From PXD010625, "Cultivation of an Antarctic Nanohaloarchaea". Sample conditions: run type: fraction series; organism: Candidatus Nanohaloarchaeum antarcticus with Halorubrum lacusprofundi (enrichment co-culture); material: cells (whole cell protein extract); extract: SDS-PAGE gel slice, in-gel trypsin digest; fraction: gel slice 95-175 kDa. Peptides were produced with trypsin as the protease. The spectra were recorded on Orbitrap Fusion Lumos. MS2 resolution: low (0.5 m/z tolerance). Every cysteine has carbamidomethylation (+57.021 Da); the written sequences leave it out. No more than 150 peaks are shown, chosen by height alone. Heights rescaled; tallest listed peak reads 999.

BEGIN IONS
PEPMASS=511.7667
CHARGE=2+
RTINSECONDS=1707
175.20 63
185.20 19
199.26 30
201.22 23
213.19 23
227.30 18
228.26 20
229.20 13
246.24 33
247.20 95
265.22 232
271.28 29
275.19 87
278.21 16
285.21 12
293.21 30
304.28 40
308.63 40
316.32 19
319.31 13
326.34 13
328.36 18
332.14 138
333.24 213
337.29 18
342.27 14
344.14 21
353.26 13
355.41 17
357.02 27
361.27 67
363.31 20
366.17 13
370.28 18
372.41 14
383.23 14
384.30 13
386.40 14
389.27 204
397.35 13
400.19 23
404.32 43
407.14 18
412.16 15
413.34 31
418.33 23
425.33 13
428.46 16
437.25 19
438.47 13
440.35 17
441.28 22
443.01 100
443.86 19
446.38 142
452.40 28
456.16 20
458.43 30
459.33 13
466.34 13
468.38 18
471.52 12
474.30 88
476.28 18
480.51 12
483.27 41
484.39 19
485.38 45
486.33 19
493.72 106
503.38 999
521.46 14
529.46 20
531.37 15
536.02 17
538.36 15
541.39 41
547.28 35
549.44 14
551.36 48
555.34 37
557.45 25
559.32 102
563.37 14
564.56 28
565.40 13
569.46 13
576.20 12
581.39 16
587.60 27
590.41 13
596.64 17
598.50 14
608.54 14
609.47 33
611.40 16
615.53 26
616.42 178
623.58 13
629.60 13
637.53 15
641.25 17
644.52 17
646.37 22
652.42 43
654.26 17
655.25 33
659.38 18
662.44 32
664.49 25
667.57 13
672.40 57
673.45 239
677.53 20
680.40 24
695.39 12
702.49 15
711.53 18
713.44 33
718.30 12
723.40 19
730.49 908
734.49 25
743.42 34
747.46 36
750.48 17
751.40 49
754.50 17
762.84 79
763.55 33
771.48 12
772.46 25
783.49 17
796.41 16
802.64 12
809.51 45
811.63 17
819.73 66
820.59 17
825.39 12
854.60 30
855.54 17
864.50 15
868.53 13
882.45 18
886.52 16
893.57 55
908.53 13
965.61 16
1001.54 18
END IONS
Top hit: EYGGLGLSAR
Assignment confidence: 0.99
PTMs: none
Elemental formula: C44H71N13O15
Calculated mass: 1021.5193 Da
Explained intensity: 55%
Backbone bonds with an ion: 9 of 9
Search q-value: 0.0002
Order not shown by the fragments: none
Peak labels:
* 175.20 = y1
* 228.26 = y2-H2O
* 246.24 = y2
* 265.22 = a2
* 275.19 = b2-H2O
* 293.21 = b2
* 332.14 = b3-H2O
* 333.24 = y3
* 389.27 = b4-H2O
* 446.38 = y4
* 485.38 = y5-H2O
* 503.38 = y5
* 559.32 = b6-H2O
* 616.42 = y6
* 662.44 = a7
* 672.40 = b7-H2O
* 673.45 = y7
* 713.44 = y8-NH3
* 730.49 = y8
* 893.57 = y9